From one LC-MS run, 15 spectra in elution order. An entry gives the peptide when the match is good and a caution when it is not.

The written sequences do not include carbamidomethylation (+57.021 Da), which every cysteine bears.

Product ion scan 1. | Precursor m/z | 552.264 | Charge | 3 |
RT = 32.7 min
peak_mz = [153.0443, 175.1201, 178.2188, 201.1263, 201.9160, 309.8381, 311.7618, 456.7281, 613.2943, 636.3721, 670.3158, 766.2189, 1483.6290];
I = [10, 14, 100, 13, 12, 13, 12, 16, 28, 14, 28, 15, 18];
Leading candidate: LSNQGDQK(+114.04)GSTYSR
Probability: 0.90
Explained intensity: 34%
Fragment assignments:
m/z 613.29: y5+
m/z 670.32: y6+
m/z 456.73: y7++
m/z 175.12: y1+
m/z 201.13: b2+

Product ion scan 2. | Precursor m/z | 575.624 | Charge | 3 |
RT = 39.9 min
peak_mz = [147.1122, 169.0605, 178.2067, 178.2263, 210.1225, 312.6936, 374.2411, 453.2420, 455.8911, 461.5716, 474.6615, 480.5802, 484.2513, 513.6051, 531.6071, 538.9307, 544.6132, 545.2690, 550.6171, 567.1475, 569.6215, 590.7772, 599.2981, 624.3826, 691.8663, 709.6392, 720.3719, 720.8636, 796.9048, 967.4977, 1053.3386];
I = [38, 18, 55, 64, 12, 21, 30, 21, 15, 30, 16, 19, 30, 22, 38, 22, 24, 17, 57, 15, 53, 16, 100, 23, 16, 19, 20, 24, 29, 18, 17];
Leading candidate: EGVK(+114.04)TENNDHINLK
Probability: 0.90
Explained intensity: 45%
Fragment assignments:
m/z 599.30: y10++
m/z 569.62: prec-H2O+++
m/z 147.11: y1+
m/z 484.25: y8++
m/z 374.24: y3+
m/z 624.38: y5+
m/z 513.61: y12+++
m/z 312.69: y5++
m/z 720.37: y11++
m/z 480.58: y11+++
m/z 169.06: b2-H2O+
m/z 967.50: y8+
m/z 590.78: y10-NH3++

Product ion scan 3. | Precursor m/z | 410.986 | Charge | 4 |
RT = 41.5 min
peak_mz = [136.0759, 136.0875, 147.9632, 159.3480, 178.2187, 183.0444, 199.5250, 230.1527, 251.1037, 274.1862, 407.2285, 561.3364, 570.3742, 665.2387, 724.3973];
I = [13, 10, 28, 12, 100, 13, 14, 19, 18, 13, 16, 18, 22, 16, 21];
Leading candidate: AGK(+114.04)KPLAHYSSLVR
Probability: 0.30
Could also be: AGKK(+114.04)PLAHYSSLVR, 0.30
The doubt is over which residue is modified.
Fragment assignments, assuming the first:
m/z 724.40: y6+
m/z 561.34: y5+
m/z 274.19: y2+
m/z 136.08: imm(Y)

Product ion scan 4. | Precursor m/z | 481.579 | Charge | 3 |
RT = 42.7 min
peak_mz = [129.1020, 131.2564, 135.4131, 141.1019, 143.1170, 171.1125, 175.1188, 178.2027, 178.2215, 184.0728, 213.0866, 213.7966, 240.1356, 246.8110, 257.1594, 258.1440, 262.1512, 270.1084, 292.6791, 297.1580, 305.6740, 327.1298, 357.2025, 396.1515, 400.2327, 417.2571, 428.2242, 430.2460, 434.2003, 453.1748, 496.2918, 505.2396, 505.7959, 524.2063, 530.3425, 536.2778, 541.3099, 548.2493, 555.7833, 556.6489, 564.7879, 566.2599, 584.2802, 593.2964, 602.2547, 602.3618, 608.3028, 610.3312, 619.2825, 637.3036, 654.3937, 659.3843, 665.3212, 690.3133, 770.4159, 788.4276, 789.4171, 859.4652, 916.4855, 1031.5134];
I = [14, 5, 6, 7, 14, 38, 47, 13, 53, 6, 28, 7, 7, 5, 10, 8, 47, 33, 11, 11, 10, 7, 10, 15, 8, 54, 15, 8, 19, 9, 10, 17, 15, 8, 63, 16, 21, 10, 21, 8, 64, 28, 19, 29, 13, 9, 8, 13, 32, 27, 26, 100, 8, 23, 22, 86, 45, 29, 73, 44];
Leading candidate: LGSGPDGAEEIK(+114.04)R
Probability: 0.99
Explained intensity: 59%
Fragment assignments:
m/z 659.38: y4+
m/z 788.43: y5+
m/z 916.49: y7+
m/z 564.79: y9++
m/z 530.34: y3+
m/z 417.26: y2+
m/z 175.12: y1+
m/z 1031.51: y8+
m/z 171.11: b2+
m/z 270.11: int GPD
m/z 593.30: y10++
m/z 859.47: y6+
m/z 213.09: int PD
m/z 566.26: b7-H2O+
m/z 770.42: y5-H2O+
m/z 555.78: y9-H2O++
m/z 143.12: a2+
m/z 297.16: b4-H2O+
m/z 257.16: y3-NH3++
m/z 258.14: b3+
m/z 400.23: y2-NH3+
m/z 665.32: y12++
m/z 327.13: int GPDG
m/z 240.14: b3-H2O+

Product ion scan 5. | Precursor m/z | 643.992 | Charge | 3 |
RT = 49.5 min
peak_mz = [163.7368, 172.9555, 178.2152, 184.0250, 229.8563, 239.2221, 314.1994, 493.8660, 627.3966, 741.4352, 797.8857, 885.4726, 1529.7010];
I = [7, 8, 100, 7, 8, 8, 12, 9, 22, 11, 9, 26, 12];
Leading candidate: TTHYTPLACGSNPLK(+114.04)R
Probability: 0.60
Fragment assignments:
m/z 885.47: y7+
m/z 627.40: y4+
m/z 314.20: y4++
m/z 741.44: y5+

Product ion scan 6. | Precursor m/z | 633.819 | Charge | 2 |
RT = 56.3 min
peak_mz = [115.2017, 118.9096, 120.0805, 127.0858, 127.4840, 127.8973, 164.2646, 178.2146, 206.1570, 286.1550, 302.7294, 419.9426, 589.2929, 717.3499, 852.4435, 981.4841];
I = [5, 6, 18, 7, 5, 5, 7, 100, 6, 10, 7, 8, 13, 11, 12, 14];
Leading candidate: VWEVCFGK(+114.04)K
Probability: 0.80
Could also be: VWEVCFGKK(+114.04), 0.10
The doubt is over which residue is modified.
Fragment assignments, assuming the first:
m/z 120.08: imm(F)
m/z 981.48: y7+
m/z 852.44: y6+
m/z 286.16: b2+

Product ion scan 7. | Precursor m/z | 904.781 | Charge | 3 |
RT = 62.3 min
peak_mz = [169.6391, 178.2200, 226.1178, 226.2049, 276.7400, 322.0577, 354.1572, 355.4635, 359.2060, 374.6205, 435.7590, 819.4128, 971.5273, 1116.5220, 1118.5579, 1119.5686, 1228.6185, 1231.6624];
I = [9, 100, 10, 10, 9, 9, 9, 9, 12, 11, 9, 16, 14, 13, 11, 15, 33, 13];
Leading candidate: QEPQGQEIQSENLIM(+15.99)EK(+114.04)QLSPR
Probability: 0.60
Fragment assignments:
m/z 1119.57: y8+ isotope
m/z 971.53: y7+
m/z 1231.66: y9+
m/z 359.21: y3+
m/z 1118.56: y8+

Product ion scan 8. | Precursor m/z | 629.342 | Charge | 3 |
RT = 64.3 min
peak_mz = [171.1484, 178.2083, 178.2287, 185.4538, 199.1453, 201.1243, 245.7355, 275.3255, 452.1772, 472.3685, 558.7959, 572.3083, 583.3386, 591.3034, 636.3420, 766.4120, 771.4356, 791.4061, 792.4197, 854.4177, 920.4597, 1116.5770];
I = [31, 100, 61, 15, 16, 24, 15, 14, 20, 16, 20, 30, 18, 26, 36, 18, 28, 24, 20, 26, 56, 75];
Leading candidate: VVSK(+114.04)EIPVESIEEVSK
Probability: 0.90
Explained intensity: 43%
Fragment assignments:
m/z 1116.58: y10+
m/z 920.46: y8+
m/z 171.15: a2+
m/z 572.31: int SK(+114.04)EI
m/z 591.30: y5+
m/z 791.41: y7+
m/z 558.80: y10++
m/z 792.42: y13-NH3++
m/z 199.15: b2+

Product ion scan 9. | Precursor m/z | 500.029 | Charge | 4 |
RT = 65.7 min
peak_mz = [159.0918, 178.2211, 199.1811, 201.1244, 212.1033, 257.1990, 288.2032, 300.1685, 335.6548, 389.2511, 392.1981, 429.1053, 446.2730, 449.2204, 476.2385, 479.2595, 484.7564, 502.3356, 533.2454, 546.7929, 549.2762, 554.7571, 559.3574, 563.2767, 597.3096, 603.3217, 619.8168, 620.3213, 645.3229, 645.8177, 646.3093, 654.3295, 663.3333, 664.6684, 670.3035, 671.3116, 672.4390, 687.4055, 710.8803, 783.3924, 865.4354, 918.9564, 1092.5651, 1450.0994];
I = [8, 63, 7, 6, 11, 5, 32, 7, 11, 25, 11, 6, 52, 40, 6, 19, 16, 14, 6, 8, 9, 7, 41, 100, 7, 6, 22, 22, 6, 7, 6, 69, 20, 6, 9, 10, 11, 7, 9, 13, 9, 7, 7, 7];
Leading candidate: RDFNHINVELSLLGK(+114.04)K
Probability: 0.95
Could also be: RDFNHINVELSLLGKK(+114.04), 0.05
The doubt is over which residue is modified.
Explained intensity: 62%
Fragment assignments, assuming the first:
m/z 563.28: b9++
m/z 654.33: b11-H2O++
m/z 446.27: y3+
m/z 559.36: y4+
m/z 449.22: b7++
m/z 389.25: y2+
m/z 620.32: b10++ isotope
m/z 619.82: b10++
m/z 663.33: b11++
m/z 783.39: b6+
m/z 335.65: b5++
m/z 392.20: b6++
m/z 672.44: y5+
m/z 670.30: b5+
m/z 710.88: b12-H2O++
m/z 300.17: int GK(+114.04)
m/z 554.76: b9-NH3++
m/z 201.12: int LS
m/z 533.25: b4+

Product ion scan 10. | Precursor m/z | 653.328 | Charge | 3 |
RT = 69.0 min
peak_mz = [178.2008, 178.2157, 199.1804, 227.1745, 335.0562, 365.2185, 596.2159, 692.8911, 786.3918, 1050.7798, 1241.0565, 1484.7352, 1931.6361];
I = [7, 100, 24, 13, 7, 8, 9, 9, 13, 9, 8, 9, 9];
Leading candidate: LLCSTGEYDK(+114.04)AIQAFK
Probability: 0.90
Explained intensity: 30%
Fragment assignments:
m/z 199.18: a2+
m/z 227.17: b2+
m/z 786.39: y13++
m/z 1484.74: y12+
m/z 365.22: y3+

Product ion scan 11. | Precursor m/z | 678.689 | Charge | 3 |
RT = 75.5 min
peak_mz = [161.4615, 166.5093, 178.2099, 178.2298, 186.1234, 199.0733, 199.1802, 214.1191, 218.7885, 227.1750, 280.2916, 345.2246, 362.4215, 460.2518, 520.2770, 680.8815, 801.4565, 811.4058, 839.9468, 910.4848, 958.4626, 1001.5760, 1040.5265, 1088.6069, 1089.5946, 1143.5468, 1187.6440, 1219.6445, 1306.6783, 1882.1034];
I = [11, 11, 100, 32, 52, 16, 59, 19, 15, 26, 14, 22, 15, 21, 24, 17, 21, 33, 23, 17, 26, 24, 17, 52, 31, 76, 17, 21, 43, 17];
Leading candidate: LLESGDLSMSSIK(+114.04)VDGIR
Probability: 0.90
Explained intensity: 33%
Fragment assignments:
m/z 199.18: a2+
m/z 1088.61: y9+
m/z 1306.68: y11+
m/z 227.18: b2+
m/z 1001.58: y8+
m/z 345.22: y3+
m/z 801.46: y6+
m/z 1219.64: y10+
m/z 460.25: y4+

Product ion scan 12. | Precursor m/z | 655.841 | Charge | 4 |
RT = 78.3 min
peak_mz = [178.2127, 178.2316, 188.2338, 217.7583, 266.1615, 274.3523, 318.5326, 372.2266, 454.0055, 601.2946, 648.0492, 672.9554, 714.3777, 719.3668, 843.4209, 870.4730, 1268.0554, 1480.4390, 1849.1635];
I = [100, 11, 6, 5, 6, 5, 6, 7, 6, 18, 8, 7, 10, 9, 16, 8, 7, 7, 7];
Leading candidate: DK(+114.04)NSVNFKNIYVLQELDNPGAK
Probability: 0.30
Could also be: DKNSVNFK(+114.04)NIYVLQELDNPGAK, 0.30
The doubt is over which residue is modified.
Fragment assignments, assuming the first:
m/z 601.29: y6+
m/z 843.42: y8+
m/z 714.38: y7+
m/z 719.37: b11++
m/z 372.23: y4+

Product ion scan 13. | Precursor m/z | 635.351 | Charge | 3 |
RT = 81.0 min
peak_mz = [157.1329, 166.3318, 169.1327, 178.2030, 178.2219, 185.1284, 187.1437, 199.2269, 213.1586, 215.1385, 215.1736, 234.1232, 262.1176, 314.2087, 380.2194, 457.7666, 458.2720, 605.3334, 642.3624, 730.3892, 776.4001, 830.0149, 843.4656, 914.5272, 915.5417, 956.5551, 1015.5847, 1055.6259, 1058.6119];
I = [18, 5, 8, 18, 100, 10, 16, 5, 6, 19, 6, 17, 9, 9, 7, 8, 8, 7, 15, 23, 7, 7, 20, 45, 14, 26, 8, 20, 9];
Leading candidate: ALEVAEYLTPVLK(+114.04)ESK
Probability: 0.70
Could also be: ALEVAEYLTPVLKESK(+114.04), 0.20
The doubt is over which residue is modified.
Fragment assignments, assuming the first:
m/z 914.53: y7+
m/z 157.13: a2+
m/z 185.13: b2+
m/z 1015.58: y8+
m/z 458.27: y7++ isotope
m/z 457.77: y7++
m/z 605.33: y4+

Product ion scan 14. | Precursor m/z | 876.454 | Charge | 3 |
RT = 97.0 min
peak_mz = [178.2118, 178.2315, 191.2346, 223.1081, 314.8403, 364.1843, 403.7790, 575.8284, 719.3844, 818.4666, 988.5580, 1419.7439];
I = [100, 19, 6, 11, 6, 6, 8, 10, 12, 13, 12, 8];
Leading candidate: SYLDNFIK(+114.04)IGEGSTGIVCIATVR
Probability: 0.60
Fragment assignments:
m/z 818.47: y7+
m/z 719.38: y6+
m/z 988.56: y9+
m/z 223.11: a2+
m/z 1419.74: y14+
m/z 364.18: b3+

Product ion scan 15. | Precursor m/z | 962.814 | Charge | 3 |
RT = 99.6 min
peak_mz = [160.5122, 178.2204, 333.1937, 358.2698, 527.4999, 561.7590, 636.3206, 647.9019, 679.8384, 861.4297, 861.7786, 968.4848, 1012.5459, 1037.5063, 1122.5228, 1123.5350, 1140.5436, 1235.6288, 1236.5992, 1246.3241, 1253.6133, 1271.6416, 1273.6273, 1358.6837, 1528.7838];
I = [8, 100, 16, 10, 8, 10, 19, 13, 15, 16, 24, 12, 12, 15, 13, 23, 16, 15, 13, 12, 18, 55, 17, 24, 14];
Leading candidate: TSQTWHGGIATIFQSPGDEVWGVVWK
Probability: 0.60
Fragment assignments:
m/z 1271.64: y11+
m/z 1358.68: y12+
m/z 1123.54: b11-NH3+
m/z 636.32: y11++
m/z 1253.61: b12+
m/z 333.19: y2+
m/z 1140.54: b11+
m/z 1235.63: b12-H2O+
m/z 679.84: y12++
m/z 1528.78: b14+
m/z 1122.52: b11-H2O+
m/z 1236.60: b12-NH3+
m/z 561.76: b11-H2O++

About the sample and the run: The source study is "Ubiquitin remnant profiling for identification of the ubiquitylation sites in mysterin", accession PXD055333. Source species: Homo sapiens. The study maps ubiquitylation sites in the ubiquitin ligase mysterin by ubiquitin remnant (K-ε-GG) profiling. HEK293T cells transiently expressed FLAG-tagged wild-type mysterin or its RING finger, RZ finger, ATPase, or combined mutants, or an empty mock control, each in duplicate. Sample details: strain: HEK293T; material: cells; genotype: mysterin RING finger and ATPase mutant (H4014N/K2426A/K2775A) overexpression; extract: K-ε-GG ubiquitin remnant peptide enrichment. The sample was digested using trypsin. Fragment spectra were generated by HCD and measured on Orbitrap Fusion Lumos.